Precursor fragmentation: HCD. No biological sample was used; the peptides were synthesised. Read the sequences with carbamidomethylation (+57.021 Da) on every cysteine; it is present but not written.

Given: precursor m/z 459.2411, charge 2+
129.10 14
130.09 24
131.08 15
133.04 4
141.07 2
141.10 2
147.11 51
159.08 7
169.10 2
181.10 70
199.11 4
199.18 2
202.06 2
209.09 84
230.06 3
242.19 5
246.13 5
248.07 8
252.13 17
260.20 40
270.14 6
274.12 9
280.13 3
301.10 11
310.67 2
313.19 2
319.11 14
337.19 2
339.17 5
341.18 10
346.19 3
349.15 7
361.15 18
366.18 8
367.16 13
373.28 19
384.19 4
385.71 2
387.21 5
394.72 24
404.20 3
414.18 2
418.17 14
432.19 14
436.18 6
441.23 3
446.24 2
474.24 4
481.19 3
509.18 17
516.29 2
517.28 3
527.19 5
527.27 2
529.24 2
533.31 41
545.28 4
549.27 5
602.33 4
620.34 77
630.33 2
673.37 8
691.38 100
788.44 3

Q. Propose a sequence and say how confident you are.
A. EPASCLLK (confidence 0.99)

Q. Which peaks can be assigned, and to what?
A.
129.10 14 y1-H2O
130.09 24 y1-NH3
131.08 15 internal AS-CO
133.04 4 immonium C(cam)
141.07 2 internal AS-H2O
141.10 2 internal PA-CO
147.11 51 y1
159.08 7 internal AS
169.10 2 internal PA
181.10 70 ?
199.11 4 a2
199.18 2 ?
202.06 2 ?
209.09 84 b2-H2O
230.06 3 internal SC-H2O
242.19 5 y2-H2O
246.13 5 internal CL-CO
248.07 8 internal SC
252.13 17 ?
260.20 40 y2
270.14 6 a3
274.12 9 internal CL
280.13 3 b3-H2O
301.10 11 internal ASC-H2O
310.67 2 y5++
313.19 2 ?
319.11 14 internal ASC
337.19 2 y6-H2O++
339.17 5 ?
341.18 10 ?
346.19 3 y6++
349.15 7 ?
361.15 18 internal SCL
366.18 8 ?
367.16 13 b4-H2O
373.28 19 y3
384.19 4 ?
385.71 2 y7-H2O++
387.21 5 internal CLL
394.72 24 y7++
404.20 3 ?
414.18 2 ?
418.17 14 ?
432.19 14 internal ASCL
436.18 6 ?
441.23 3 ?
446.24 2 ?
474.24 4 internal SCLL
481.19 3 ?
509.18 17 ?
516.29 2 y4-NH3
517.28 3 ?
527.19 5 b5-H2O
527.27 2 ?
529.24 2 internal PASCL
533.31 41 y4
545.28 4 ?
549.27 5 ?
602.33 4 y5-H2O
620.34 77 y5
630.33 2 ?
673.37 8 y6-H2O
691.38 100 y6
788.44 3 y7